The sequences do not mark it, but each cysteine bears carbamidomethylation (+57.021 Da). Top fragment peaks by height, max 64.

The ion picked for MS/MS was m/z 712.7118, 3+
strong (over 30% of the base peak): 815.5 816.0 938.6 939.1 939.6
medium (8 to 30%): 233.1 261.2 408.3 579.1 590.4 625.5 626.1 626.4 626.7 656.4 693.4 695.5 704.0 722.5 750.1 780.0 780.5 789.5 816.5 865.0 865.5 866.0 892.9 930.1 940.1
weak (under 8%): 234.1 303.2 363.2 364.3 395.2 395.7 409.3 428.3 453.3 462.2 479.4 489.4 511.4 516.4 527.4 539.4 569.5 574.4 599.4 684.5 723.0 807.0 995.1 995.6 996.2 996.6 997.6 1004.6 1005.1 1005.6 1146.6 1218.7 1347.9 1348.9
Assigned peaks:
303.2,y2
590.4,y5
789.5,y7
395.2,y7(2+)
722.5,y13(2+)
780.0,y14(2+)
815.5,y15(2+)
865.0,y16(2+)
938.6,y17(2+)
626.1,y17(3+)
995.1,y18(2+)
261.2,b2
408.3,b3
693.4,b6
574.4,b10(2+)
1218.7,b11
1347.9,b12
233.1,a2
479.4,a4
409.3,b3+i
1348.9,b12+i
Leading candidate: FLFVADAIRNAEAQTGERK
Posterior probability: 99%
Chemical formula: C94H150N28O29 | Calculated monoisotopic mass: 2135.1124 Da | Bonds covered: 11 of 18 | From protein: Ribulose bisphosphate carboxylase large chain (cbbL, A0A1E7YS71) | Organism: Acidithiobacillus caldus | Observed mass: 2135.114 Da

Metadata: The sample originates from Acidithiobacillus caldus. Sample conditions: material: planktonic cells. Peptides were produced with trypsin as the protease. Instrument for these spectra: LTQ Orbitrap Elite. The fragment scans are low resolution (about ±0.5 m/z).